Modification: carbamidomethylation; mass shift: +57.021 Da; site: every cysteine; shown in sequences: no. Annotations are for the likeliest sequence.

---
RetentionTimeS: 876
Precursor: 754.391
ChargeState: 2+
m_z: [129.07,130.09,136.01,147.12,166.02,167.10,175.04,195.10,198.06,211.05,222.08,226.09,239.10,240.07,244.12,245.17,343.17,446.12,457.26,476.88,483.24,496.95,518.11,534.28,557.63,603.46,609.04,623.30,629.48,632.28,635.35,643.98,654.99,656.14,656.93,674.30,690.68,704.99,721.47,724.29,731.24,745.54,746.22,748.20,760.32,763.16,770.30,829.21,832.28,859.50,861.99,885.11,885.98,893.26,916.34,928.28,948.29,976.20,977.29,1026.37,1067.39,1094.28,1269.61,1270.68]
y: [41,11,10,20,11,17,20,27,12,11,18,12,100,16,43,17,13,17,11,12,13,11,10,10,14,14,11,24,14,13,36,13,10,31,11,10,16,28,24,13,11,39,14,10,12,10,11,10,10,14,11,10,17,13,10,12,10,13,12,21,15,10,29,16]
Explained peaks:
147.12	y1
244.12	y2
343.17	y3
770.30	y7
1269.61	y12
635.35	y12^2+
239.10	b2
623.30	b6
129.07	y1-H2O
226.09	y2-H2O
211.05	a2
745.54	prec-H2O^2+
1270.68	y12 isotope
Putative peptide: THPSSIDQVEAVPK (0.99)
Mods: none; Molecular formula: C65H106N18O23; Bond coverage: 6 of 13; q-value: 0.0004

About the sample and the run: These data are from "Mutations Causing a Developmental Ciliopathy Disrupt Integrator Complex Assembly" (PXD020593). Species in the dataset: Drosophila melanogaster and Homo sapiens. The sample: strain: S2. The digestion used trypsin. Acquisition was done on Orbitrap Fusion. Expect fragment mass errors of up to 0.5 m/z.